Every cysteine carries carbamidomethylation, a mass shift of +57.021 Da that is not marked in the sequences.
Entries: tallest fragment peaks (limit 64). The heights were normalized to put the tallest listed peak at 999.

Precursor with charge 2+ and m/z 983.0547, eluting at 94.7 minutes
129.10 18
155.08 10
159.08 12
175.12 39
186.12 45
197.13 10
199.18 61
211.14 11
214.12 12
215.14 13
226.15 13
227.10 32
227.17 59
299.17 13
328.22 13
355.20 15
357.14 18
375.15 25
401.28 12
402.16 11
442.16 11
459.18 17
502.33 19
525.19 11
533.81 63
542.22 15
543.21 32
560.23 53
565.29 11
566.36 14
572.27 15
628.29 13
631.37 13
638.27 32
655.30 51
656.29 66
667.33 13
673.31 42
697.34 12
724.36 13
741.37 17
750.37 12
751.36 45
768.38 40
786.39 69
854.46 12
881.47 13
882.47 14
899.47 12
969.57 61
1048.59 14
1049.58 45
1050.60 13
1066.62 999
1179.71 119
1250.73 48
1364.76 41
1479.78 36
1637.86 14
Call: LLTGTDNALPPLQETLLR
Probability: 99%
Mods: none
Formula: C87H149N23O28
Monoisotopic mass: 1964.0942 Da
Explained intensity: 74%
Precursor neutral mass: 1964.095 Da
Order not fixed by the main ion series: G4-T5, P11-Q13
Annotated peaks: 175.12 is y1 +R | 401.28 is y3 +LL | 502.33 is y4 +T | 631.37 is y5 +E | 969.57 is y8 +PLQ | 1066.62 is y9 +P | 533.81 is y9^2 | 1179.71 is y10 +L | 1250.73 is y11 +A | 1364.76 is y12 +N | 1479.78 is y13 +D | 1637.86 is y15 +GT | 227.17 is b2 +LL | 328.22 is b3 +T | 786.39 is b8 | 899.47 is b9 +L | 1048.59 is y9-18 | 1049.58 is y9-17 | 697.34 is b7-18 | 768.38 is b8-18 | 881.47 is b9-18 | 882.47 is b9-17 | 199.18 is a2 | 159.08 is internal TG | 211.14 is internal LP | 215.14 is internal LT | 299.17 is internal NAL | 375.15 is internal TGTD | 402.16 is internal TDNA | 565.29 is internal PPLQE

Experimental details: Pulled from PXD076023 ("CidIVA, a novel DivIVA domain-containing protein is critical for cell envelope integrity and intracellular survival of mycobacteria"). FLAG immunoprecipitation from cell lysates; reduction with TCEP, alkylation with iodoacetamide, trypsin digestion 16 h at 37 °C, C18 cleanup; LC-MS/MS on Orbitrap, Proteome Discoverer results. Experimental condition: organism: Mycobacterium smegmatis; material: cell lysate immunoprecipitate; treatment: anti-FLAG pull-down; time: 12 h growth. The digesting enzyme was trypsin. The spectra come from orbitrap, and fragmentation was by HCD.